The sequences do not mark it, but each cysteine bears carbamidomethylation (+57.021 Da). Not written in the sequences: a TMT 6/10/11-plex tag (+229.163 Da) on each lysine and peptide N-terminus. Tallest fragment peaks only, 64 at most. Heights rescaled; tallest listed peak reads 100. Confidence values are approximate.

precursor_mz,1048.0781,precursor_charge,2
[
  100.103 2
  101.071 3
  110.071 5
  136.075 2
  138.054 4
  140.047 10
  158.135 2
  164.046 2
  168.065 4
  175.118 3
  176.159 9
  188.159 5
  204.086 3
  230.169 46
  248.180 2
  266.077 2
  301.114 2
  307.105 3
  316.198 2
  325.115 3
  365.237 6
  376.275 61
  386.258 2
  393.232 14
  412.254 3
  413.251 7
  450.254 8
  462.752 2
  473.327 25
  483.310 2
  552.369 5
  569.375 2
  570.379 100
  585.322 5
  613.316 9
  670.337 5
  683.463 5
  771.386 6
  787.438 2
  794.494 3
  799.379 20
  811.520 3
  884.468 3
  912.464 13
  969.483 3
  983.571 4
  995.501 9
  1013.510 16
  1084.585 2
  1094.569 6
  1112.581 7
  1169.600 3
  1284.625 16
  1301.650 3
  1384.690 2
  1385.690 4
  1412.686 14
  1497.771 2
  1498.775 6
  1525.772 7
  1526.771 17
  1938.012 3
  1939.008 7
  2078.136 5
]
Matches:
#1 YGYGELTVGDQLPPK: 0.99
PTMs: only the fixed ones
Intensity explained: 77%
Bonds covered: 14 of 14
Species: Nematostella vectensis
Measured neutral mass: 2094.142 Da
Peak labels: 376.28 (y1), 473.33 (y2), 570.38 (y3), 683.46 (y4), 811.52 (y5), 983.57 (y7), 393.23 (b1), 450.25 (b2), 613.32 (b3), 670.34 (b4), 799.38 (b5), 912.46 (b6), 1013.51 (b7), 1112.58 (b8), 1169.60 (b9), 1284.63 (b10), 1412.69 (b11), 1525.77 (b12), 552.37 (y3-H2O), 794.49 (y5-NH3), 995.50 (b7-H2O), 1094.57 (b8-H2O), 365.24 (a1), 585.32 (a3), 771.39 (a5), 884.47 (a6), 1084.59 (a8), 1384.69 (a11), 1497.77 (a12), 301.11 (internal GDQ), 101.07 (Imm-Q), 136.08 (Imm-Y), 230.17 (whole tag)

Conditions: Derived from Nematostella vectensis. Sample details: material: decellularized mesoglea (extracellular matrix). Proteolysis: trypsin. The peptides were measured on Q Exactive.